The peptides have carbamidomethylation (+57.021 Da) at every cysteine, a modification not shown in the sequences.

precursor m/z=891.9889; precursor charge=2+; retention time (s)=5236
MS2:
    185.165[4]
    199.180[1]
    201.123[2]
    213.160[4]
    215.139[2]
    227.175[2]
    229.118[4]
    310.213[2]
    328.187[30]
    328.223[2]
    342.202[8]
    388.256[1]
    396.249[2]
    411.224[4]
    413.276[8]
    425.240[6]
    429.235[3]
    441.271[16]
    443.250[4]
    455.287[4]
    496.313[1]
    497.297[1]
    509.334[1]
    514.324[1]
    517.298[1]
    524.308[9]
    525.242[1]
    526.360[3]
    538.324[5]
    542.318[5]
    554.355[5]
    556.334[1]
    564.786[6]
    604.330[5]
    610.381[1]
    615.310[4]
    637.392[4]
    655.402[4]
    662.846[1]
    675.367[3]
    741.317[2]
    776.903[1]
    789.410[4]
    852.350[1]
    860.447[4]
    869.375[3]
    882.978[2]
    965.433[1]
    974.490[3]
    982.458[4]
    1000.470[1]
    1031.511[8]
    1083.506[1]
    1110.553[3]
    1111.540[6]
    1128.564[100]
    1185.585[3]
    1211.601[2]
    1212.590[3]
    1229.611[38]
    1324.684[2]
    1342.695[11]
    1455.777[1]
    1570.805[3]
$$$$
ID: IVDLLTPGNANASEQLK (fairly high)
Modifications: none
Chemical formula: C77H131N21O27
Monoisotopic mass: 1781.9523 Da
Precursor error: +6.1 ppm
Observed mass: 1781.963 Da
Order taken from the database: I1-V2, Q15-K17
Peak labels: 185.17 is a2, 199.18 is internal LL-CO, 201.12 is internal DL-CO, 213.16 is b2, 215.14 is internal LT, 227.18 is internal LL, 229.12 is internal DL, 310.21 is internal LLT-H2O, 328.19 is b3, 328.22 is internal LLT, 342.20 is internal DLL, 388.26 is y3, 413.28 is a4, 441.27 is b4, 443.25 is internal DLLT, 517.30 is y4, 525.24 is internal PGNANA, 526.36 is a5, 554.36 is b5, 564.79 is y11 2+, 604.33 is y5, 615.31 is y12 2+, 637.39 is b6-H2O, 655.40 is b6, 662.85 is y13-H2O 2+, 675.37 is y6, 776.90 is y15-H2O 2+, 789.41 is y7, 860.45 is y8, 882.98 is prec-H2O 2+, 974.49 is y9, 1031.51 is y10, 1110.55 is y11-H2O, 1111.54 is y11-NH3, 1128.56 is y11, 1211.60 is y12-H2O, 1212.59 is y12-NH3, 1229.61 is y12, 1324.68 is y13-H2O, 1342.70 is y13, 1455.78 is y14, 1570.81 is y15

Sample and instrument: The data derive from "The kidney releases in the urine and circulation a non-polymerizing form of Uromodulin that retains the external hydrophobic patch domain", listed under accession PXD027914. Digestion of the proteins employed trypsin. Fragmentation mode: HCD.